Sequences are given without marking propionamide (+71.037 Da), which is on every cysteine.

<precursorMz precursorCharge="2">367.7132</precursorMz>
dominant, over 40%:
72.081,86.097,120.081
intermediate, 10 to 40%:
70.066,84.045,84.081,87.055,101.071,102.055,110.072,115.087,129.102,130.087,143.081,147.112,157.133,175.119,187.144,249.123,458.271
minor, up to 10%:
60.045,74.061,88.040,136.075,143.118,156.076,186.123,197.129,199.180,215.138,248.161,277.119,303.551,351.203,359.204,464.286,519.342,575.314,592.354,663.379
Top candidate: AAQLGFK
Reliability: 99%
Modified residues: none
Formula: C34H55N9O9
Error: -0.6 ppm
Cleavages seen: 5 of 6
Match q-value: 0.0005
Protein: Dihydrolipoyl dehydrogenase, mitochondrial (DLD, F1N206)
Residues: 60-66
Protein's organism: Bos taurus
Measured neutral mass: 733.412 Da
Residues whose order the peaks leave open: G5-F6
Fragment matches: 84.045: Q-NH3 immonium | 84.081: K-NH3 immonium | 86.097: L/I immonium | 101.071: Q immonium | 115.087: a2 | 120.081: F immonium | 129.102: y1-H2O | 130.087: y1-NH3 | 143.081: b2 | 147.112: y1 | 351.203: y3 | 464.286: y4 | 575.314: y5-NH3 | 663.379: y6

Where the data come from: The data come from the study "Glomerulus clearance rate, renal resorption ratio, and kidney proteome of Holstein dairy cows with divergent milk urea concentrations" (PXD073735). Organism of origin: Bos taurus. Experimental condition: strain: German Holstein; material: kidney cortex and medulla; medium: total mixed ration, 15% crude protein. Digestion protease: trypsin. The mass spectrometer used for acquisition was Q Exactive HF.